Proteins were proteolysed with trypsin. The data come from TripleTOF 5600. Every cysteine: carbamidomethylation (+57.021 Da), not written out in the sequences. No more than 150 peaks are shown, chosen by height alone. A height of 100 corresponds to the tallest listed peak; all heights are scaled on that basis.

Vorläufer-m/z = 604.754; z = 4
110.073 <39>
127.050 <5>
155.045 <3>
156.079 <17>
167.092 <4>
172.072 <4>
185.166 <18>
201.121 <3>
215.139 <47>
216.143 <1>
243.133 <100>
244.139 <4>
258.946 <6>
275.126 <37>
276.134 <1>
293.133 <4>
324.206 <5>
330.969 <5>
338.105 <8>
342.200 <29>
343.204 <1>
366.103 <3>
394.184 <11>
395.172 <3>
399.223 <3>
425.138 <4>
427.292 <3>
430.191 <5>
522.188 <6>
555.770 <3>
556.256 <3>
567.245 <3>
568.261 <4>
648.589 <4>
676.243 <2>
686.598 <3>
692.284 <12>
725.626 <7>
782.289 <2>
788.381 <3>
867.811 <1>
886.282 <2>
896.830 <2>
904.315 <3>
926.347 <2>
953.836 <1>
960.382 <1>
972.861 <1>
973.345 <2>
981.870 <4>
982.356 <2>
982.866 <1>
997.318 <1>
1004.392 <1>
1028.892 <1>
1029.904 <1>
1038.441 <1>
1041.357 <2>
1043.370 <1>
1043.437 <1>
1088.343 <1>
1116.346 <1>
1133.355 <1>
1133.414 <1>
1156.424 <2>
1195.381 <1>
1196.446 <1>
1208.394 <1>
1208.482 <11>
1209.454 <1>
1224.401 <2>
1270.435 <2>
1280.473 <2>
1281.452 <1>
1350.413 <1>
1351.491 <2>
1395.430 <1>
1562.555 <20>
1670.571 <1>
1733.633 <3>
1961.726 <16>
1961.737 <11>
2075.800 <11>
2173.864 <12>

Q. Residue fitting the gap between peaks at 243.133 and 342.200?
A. That is a gap of 99.067, so it matches valine (V) (residue mass 99.068).

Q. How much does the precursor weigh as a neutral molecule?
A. Neutral mass = 4 × (m/z − 1.00728) = 2414.987 Da.

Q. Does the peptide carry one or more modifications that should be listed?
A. No reportable modification.

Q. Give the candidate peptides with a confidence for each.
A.
* LEVIGNGGNPDGHDDEDDHHHH, 99%

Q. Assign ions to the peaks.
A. 110.073 (H immonium) | 156.079 (y1) | 172.072 (GN internal) | 215.139 (a2) | 216.143 (a2 isotope) | 243.133 (b2) | 244.139 (b2 isotope) | 275.126 (y2-H2O) | 293.133 (y2) | 342.200 (b3) | 343.204 (b3 isotope) | 399.223 (EVIG internal) | 425.138 (DGHD internal) | 430.191 (y3) | 567.245 (y4) | 692.284 (y19³⁺) | 926.347 (y7) | 972.861 (y18-NH3²⁺) | 1028.892 (y19-H2O²⁺) | 1041.357 (y8) | 1156.424 (y9) | 1562.555 (y13) | 1733.633 (y15) | 1961.726 (y18) | 2173.864 (y20)

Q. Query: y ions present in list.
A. y1, y2, y3, y4, y7, y8, y9, y13, y15, y18, y19 and y20.

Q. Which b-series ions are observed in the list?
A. b2 and b3.